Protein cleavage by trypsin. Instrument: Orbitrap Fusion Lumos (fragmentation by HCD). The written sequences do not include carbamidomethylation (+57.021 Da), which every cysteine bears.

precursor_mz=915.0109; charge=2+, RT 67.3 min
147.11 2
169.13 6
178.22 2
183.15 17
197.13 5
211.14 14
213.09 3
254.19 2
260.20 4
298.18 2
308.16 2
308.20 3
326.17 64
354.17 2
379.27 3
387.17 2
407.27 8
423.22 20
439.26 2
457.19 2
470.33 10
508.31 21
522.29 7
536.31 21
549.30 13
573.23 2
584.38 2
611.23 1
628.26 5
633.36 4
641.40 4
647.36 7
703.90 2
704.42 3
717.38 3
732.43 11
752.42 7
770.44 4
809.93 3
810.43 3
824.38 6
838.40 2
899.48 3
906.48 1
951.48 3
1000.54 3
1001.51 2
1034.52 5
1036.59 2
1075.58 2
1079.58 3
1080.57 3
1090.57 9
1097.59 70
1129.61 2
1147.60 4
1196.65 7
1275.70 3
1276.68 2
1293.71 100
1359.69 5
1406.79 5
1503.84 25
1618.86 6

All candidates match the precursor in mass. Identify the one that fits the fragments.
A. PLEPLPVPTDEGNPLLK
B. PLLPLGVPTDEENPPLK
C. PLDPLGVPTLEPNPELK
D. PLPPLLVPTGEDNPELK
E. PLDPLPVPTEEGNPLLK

E fits best.

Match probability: 0.99
Peaks accounted for: 1293.71 = y12 | 1097.59 = y10 | 326.17 = b3 | 1503.84 = y14 | 536.31 = b5 | 508.31 = a5 | 423.22 = b4 | 183.15 = a2 | 211.14 = b2 | 549.30 = y10^2 | 732.43 = b7 | 470.33 = y4 | 407.27 = internal-PLPV | 1196.65 = y11 | 752.42 = y14^2 | 647.36 = y12^2 | 1618.86 = y15 | 169.13 = internal-PV-28 | 628.26 = internal-PTEEGN | 1359.69 = b13 | 1406.79 = y13 | 197.13 = internal-PV | 770.44 = y7 | 641.40 = y6 | 260.20 = y2 | 633.36 = b6 | 308.20 = internal-PLP | 1079.58 = y10-18 | 1080.57 = y10-17 | 213.09 = internal-DP | 809.93 = y15^2 | 1000.54 = y9 | 899.48 = y8 | 1275.70 = y12-18 | 1276.68 = y12-17 | 457.19 = internal-PTEE | 298.18 = a3 | 147.11 = y1 | 703.90 = y13^2 | 439.26 = internal-LDPL | 308.16 = b3-18 | 584.38 = y5 | 906.48 = prec-17^2